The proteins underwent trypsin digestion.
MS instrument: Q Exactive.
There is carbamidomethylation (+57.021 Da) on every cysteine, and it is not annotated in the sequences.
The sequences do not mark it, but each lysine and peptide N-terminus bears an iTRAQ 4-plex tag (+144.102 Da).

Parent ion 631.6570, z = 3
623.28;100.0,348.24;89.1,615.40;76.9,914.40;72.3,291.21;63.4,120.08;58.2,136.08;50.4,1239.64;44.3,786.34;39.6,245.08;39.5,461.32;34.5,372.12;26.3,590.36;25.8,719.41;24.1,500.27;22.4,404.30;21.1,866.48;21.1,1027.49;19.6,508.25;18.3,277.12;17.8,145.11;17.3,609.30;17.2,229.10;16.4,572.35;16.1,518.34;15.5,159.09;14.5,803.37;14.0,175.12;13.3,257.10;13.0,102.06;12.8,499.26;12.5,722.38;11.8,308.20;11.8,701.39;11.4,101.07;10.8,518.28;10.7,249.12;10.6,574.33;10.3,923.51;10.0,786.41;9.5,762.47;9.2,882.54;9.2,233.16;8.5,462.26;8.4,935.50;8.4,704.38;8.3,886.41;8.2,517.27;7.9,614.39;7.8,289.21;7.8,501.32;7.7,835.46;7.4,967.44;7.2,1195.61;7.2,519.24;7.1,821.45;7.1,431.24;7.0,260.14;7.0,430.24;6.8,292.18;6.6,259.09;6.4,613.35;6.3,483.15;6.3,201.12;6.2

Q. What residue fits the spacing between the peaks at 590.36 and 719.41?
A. The peaks are 129.05 apart, matching glutamate (E) with residue mass 129.04.

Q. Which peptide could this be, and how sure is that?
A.
1. FTDDYQLFEELGK | almost certain, 99%

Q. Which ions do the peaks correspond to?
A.
623.28  b4
348.24  y2
914.40  b6
291.21  y1
120.08  Imm-F
136.08  Imm-Y
786.34  b5
461.32  y3
590.36  y4
719.41  y5
866.48  y6
1027.49  b7
508.25  b3
277.12  int. FE
145.11  cleaved tag
572.35  y4-H2O
102.06  Imm-E
701.39  y5-H2O
101.07  Imm-Q
249.12  int. FE-CO
886.41  a6
292.18  b1
259.09  int. EE